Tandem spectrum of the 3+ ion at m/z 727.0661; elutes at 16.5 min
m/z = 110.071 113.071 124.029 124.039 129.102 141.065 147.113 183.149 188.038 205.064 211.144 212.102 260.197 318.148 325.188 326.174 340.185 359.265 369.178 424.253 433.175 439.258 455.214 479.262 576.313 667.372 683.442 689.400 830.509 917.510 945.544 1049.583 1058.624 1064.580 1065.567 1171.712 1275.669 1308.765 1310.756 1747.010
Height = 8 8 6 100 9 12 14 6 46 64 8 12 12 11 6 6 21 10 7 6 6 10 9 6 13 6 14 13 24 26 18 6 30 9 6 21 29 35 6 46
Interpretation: GM[+15.9949]LDPLEVHLLDFPNIVIK
Conf.: very high
Modifications: oxidation on M2
Formula: C101H163N23O28S
Mass error: +0.3 ppm
Share of listed intensity explained: 64%
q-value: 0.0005
Residues the ladder does not order: G1-M2, P5-V8, P14-I16
Ions assigned: 147.11 [y1], 260.20 [y2], 359.27 [y3], 683.44 [y6], 830.51 [y7], 945.54 [y8], 1058.62 [y9], 1171.71 [y10], 1308.77 [y11], 1747.01 [y15], 205.06 [b2], 318.15 [b3], 433.18 [b4], 129.10 [y1-H2O], 141.07 [b2-CH4SO], 369.18 [b4-CH4SO], 183.15 [int PL-CO], 211.14 [int PL], 212.10 [int PN], 325.19 [int PNI], 340.19 [int PLE], 424.25 [int PNIV], 439.26 [int LDPL], 455.21 [int DPLE], 479.26 [int LEVH], 576.31 [int PLEVH], 689.40 [int PLEVHL], 110.07 [H immonium]

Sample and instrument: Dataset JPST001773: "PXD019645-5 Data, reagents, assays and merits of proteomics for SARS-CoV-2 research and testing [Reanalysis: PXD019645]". Cell lysate digested and fractionated offline (about 48 fractions); fractions analysed by LC-MS/MS on an Orbitrap Fusion Lumos, processed with MaxQuant. For digestion, trypsin was used. Mass spectrometer used: Orbitrap Fusion Lumos.